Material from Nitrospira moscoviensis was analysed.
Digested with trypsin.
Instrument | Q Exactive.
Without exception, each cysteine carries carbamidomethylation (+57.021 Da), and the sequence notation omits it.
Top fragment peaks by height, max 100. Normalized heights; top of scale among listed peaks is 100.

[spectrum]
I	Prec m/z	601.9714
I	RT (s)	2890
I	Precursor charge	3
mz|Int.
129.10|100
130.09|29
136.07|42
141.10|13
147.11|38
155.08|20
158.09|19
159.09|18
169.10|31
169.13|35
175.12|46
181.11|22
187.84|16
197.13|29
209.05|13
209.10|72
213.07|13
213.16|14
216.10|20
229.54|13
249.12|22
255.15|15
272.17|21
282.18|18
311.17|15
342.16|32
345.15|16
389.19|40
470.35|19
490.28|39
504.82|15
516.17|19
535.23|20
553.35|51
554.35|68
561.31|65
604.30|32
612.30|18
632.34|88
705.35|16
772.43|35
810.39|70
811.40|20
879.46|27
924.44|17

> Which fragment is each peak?
y1-H2O 129.10
y1-NH3 130.09
Imm-Y 136.07
y1 147.11
a2 181.11
b2 209.10
internal PAL 282.18
b5 490.28
b6 561.31
y5 612.30
b7 632.34
y13-H2O^2 705.35
y7 810.39
y8 924.44

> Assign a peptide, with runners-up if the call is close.
1. HAPALAAFTNPTTNSYK [0.99]

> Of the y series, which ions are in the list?
y1, y5, y7 and y8.

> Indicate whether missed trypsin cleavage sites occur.
None present.